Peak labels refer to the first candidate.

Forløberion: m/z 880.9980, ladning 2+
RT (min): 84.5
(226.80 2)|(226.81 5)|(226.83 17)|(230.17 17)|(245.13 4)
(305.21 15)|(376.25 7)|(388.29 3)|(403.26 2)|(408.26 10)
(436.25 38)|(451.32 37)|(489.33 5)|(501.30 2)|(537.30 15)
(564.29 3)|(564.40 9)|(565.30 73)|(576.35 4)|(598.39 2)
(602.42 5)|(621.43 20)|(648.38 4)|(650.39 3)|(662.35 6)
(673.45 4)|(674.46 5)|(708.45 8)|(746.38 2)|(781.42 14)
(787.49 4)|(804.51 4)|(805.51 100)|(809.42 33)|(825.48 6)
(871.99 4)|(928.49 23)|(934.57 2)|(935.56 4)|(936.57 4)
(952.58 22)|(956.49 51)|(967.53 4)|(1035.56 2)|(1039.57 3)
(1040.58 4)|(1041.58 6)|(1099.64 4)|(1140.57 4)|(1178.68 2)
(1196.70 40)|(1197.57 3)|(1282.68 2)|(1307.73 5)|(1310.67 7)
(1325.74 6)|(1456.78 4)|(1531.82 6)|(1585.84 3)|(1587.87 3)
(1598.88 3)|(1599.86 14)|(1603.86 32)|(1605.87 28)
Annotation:
805.51 y5
565.30 b2
956.49 b5
1196.70 y8
436.25 b1
451.32 y1
809.42 b4
928.49 a5
952.58 y6
621.43 y3
537.30 a2
305.21 whole tag
781.42 a4
408.26 a1
564.40 y2
708.45 y4
1310.67 b9
1325.74 y9
662.35 b3
1307.73 y9-H2O
1140.57 b7
871.99 prec-H2O++
245.13 PF internal
1099.64 y7
787.49 y5-H2O
403.26 y5++
934.57 y6-H2O
1178.68 y8-H2O
1282.68 a9
Putative peptide: (+304.21)-MEPFFPSGLK(+304.21), 99%
PTMs: a TMTpro tag on the N-terminus and a TMTpro tag on K10 | Chemical formula: C71[13C]14H131N13[15N]4O20S | Calculated monoisotopic mass: 1759.9828 Da | Precursor mass error: -0.8 ppm | Cleavages seen: 9 of 9 | Neutral mass: 1759.981 Da | Residues whose order the peaks leave open: none

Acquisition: Protease for the digest: trypsin. Spectrometer: Orbitrap Fusion Lumos.